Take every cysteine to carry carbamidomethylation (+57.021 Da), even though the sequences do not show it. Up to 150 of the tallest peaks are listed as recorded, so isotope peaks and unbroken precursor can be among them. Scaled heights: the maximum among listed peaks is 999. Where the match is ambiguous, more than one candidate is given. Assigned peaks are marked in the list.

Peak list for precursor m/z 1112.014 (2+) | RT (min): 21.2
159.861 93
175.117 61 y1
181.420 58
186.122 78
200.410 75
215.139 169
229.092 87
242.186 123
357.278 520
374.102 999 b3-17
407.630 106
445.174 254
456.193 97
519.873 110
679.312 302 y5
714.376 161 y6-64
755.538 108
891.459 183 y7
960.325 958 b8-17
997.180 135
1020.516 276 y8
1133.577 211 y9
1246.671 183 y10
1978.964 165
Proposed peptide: QDM[Oxidation]VDDQELLELVEM[Oxidation]EVR (high)
Mods: oxidation on M3 and oxidation on M15; Molecular formula: C91H151N23O37S2; Calculated mass: 2222.0083 Da; Source protein: Elongation factor Tu (tuf, P56003); Position in protein: 138-155; Species: Helicobacter pylori; Observed mass: 2222.013 Da

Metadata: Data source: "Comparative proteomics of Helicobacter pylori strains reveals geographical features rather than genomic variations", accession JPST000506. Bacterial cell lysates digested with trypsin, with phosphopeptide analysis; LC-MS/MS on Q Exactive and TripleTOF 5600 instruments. Recorded for this sample: organism: Helicobacter pylori. The proteins were cleaved with trypsin.